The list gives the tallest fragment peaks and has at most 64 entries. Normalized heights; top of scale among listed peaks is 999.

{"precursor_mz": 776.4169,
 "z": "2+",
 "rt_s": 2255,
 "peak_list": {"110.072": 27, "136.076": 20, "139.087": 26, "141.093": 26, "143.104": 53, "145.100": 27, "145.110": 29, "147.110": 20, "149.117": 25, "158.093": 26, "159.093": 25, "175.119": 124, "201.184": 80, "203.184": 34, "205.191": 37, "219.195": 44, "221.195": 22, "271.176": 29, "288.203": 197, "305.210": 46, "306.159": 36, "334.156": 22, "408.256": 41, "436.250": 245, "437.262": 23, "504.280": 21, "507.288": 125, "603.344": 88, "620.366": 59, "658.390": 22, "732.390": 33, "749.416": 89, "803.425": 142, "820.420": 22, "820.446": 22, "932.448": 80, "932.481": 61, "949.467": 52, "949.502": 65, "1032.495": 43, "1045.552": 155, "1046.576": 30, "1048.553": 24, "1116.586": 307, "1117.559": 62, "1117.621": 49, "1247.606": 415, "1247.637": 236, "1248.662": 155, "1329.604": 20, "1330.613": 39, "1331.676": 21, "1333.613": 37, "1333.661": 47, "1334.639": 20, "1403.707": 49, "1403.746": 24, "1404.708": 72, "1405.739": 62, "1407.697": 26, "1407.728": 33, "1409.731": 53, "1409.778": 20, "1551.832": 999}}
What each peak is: y1 +R (175.119), y2 +L (288.203), y4 +SE (504.280), y5 +V (603.344), y6 +E (732.390), y7 +A (803.425), y8 +E (932.481), y9 +L (1045.552), y10 +A (1116.586), b1 +[iTRAQ8plex]-M (436.250), b2 +A (507.288), b3 +L (620.366), b4 +E (749.416), b5 +A (820.446), b6 +E (949.502), b7 +V (1048.553), y1-NH3 (158.093), y2-NH3 (271.176), a1 (408.256), p (1551.832), intact tag (305.210)
Matches: {"[iTRAQ8plex]-MALEAEVSELR": 0.99}
Theoretical neutral mass: 1550.8281 Da | Precursor mass error: -5.7 ppm | Intensity explained: 56% | Cleavages seen: 9 of 10 | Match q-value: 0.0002 | Taxon: Felis catus | Neutral mass: 1550.819 Da | Order taken from the database: S8-E9

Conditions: Sample species: Felis catus. Sample conditions: time: 7 days post-infection. For digestion, trypsin was used. The measurements were made on TripleTOF 5600.